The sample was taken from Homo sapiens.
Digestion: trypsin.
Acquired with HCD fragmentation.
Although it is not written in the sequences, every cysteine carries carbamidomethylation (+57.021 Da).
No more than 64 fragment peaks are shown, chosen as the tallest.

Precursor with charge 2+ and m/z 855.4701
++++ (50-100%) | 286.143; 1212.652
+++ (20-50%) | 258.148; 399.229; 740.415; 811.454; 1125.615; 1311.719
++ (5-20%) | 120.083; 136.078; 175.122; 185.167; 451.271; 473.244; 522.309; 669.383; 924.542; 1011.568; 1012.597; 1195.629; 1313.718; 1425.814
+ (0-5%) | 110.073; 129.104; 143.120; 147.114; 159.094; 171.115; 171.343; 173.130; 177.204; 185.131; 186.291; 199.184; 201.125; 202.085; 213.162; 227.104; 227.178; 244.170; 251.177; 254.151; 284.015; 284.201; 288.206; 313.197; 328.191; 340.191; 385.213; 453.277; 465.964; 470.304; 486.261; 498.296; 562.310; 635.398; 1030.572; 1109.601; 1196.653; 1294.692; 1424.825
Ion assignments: 175.12 y1 +R | 288.21 y2 +I | 451.27 y3 +Y | 522.31 y4 +A | 669.38 y5 +F | 740.42 y6 +A | 811.45 y7 +A | 924.54 y8 +L | 1011.57 y9 +S | 1125.62 y10 +N | 1212.65 y11 +S | 1311.72 y12 +V | 286.14 b3 +DGI | 399.23 b4 +L | 498.30 b5 +V | 1195.63 y11-17 | 1294.69 y12-17 | 258.15 a3 | 470.30 a5 | 143.12 int(GI-28) | 171.12 int(GI) | 173.13 int(SL-28) | 185.13 int(LA) | 185.17 int(LV-28) | 199.18 int(IL-28) | 201.13 int(SL) | 202.09 int(SN) | 213.16 int(LV) | 227.18 int(IL) | 284.20 int(GIL) | 120.08 immonium F | 136.08 immonium Y
Leading candidate: DGILVSNSLAAFAYIR
Probability correct: 0.99
Molecular formula: C78H124N20O23
Intensity explained: 82%
Bonds covered: 13 of 15
From protein: Protein eva-1 homolog C (EVA1C, P58658)
Location: 301-316
Organism: Homo sapiens
Observed mass: 1708.926 Da